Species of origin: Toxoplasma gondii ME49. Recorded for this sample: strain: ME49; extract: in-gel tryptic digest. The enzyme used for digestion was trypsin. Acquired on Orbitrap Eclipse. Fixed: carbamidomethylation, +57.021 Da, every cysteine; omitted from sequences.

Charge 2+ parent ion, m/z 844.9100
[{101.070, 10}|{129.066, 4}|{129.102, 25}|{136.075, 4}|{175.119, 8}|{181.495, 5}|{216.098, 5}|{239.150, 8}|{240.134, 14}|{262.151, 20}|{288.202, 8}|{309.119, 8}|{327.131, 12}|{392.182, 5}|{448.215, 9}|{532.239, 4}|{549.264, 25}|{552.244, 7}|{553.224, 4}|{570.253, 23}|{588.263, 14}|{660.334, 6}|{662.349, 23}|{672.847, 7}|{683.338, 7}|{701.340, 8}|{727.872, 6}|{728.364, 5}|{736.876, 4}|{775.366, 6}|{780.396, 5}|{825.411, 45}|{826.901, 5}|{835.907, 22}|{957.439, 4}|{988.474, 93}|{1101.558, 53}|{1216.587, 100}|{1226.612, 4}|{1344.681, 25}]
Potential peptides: {"ESQKDIYYITGESR": "high, 99%"}
Modified residues: none; Chemical formula: C73H113N19O27; Monoisotopic mass: 1687.8053 Da; Intensity explained: 83%; Source protein: Heat shock protein HSP90 (HSP90, A0A125YVB7)
Assigned peaks: 101.070 = imm(Q), 136.075 = imm(Y), 175.119 = y1, 216.098 = internal SQ, 262.151 = y2, 327.131 = b3-18, 392.182 = internal DIY, 448.215 = y4, 532.239 = y5-17, 549.264 = y5, 570.253 = b5-18, 588.263 = b5, 662.349 = y6, 672.847 = y11(2+), 683.338 = b6-18, 701.340 = b6, 727.872 = y12-18(2+), 728.364 = y12-17(2+), 736.876 = y12(2+), 780.396 = y13(2+), 825.411 = y7, 835.907 = precursor-18(2+), 988.474 = y8, 1101.558 = y9, 1216.587 = y10, 1344.681 = y11